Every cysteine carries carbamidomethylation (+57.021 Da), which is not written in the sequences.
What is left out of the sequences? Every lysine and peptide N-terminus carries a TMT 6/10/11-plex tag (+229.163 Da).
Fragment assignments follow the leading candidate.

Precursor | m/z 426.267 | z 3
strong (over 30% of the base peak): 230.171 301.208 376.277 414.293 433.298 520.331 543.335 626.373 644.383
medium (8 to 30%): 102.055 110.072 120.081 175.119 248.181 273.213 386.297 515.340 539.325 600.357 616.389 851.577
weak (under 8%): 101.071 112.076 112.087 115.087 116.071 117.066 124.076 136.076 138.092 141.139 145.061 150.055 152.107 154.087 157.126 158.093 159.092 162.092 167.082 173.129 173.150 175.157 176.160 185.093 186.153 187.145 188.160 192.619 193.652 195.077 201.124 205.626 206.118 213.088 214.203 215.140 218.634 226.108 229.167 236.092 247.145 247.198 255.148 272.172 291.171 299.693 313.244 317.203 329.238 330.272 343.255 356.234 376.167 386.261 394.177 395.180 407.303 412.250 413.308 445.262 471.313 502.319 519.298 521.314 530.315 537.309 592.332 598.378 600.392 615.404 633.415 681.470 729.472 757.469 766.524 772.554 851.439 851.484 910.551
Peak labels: 102.055 [Imm-E], 117.066 [internal SG-CO], 145.061 [internal SG], 173.129 [internal LS-CO], 187.145 [internal TL-CO], 201.124 [internal LS], 215.140 [internal TL], 230.171 [cleaved tag], 273.213 [a_1], 301.208 [b_1], 376.277 [y_1], 386.297 [a_2], 414.293 [b_2], 433.298 [y_2], 502.319 [y_3-H2O], 515.340 [a_3], 520.331 [y_3], 543.335 [b_3], 615.404 [y_4-H2O], 616.389 [y_4-NH3], 626.373 [b_4-H2O], 633.415 [y_4], 644.383 [b_4], 729.472 [a_5], 757.469 [b_5]
Suggested sequence: AIETLSGK
How sure: 99%
Bonds covered: 7 of 7; Protein: Insulin-like growth factor 2 mRNA-binding protein 2 (IGF2BP2, Q9Y6M1); Order not shown by the fragments: none

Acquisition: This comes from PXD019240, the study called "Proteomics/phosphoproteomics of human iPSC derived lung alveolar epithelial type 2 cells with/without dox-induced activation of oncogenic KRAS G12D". Derived from Homo sapiens. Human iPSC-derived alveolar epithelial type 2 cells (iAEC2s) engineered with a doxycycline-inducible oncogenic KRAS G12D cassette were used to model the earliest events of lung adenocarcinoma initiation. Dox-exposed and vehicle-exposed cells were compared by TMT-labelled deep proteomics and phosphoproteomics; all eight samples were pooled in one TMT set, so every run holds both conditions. Conditions of this sample: strain: iPSC line with NKX2-1 GFP and SFTPC tdTomato reporters; material: iPSC-derived alveolar epithelial type 2 cells; genotype: doxycycline-inducible KRAS G12D in AAVS1; extract: whole proteome; tmt mix: doxycycline vs vehicle. Peptides were produced with trypsin as the protease. Spectrometer: Q Exactive HF-X. Fragments with a clear isotope pattern were recalculated as singly charged ions.